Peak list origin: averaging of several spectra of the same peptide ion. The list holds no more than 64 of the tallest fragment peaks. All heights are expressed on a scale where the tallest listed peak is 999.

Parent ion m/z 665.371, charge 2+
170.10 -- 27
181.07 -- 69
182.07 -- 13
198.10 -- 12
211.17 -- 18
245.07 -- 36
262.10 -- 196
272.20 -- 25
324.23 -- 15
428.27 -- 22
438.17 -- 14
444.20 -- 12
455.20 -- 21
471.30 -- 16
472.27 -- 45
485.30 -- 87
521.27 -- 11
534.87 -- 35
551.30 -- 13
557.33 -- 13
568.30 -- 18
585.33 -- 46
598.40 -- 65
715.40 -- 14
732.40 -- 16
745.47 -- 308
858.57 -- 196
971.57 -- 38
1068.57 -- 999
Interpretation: NM[Oxidation]PLIFIGGVPR, probability 99%
Mods: oxidation on M2
Calculated monoisotopic mass: 1328.7275 Da
Source protein: Protein-tyrosine sulfotransferase 1 (Tpst1, Q3KR92)
Position in protein: 68-79
Species: Rattus norvegicus
Residues whose order the peaks leave open: N1-M2, G9-V10, P11-R12
Fragment ions: y2 at 272.20 | y4 at 428.27 | y5 at 485.30 | y6 at 598.40 | y7 at 745.47 | y8 at 858.57 | y9 at 971.57 | y10 at 1068.57 | y10^2 at 534.87 | b2 at 262.10 | b4 at 472.27 | b5 at 585.33 | b6 at 732.40 | b2-NH3 at 245.07 | b4-NH3 at 455.20 | b5-NH3 at 568.30 | b6-NH3 at 715.40

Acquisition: This sample is of Rattus norvegicus origin. For these spectra the fragmentation method was CID. Fragment masses are of low resolution, good to about 0.5 m/z.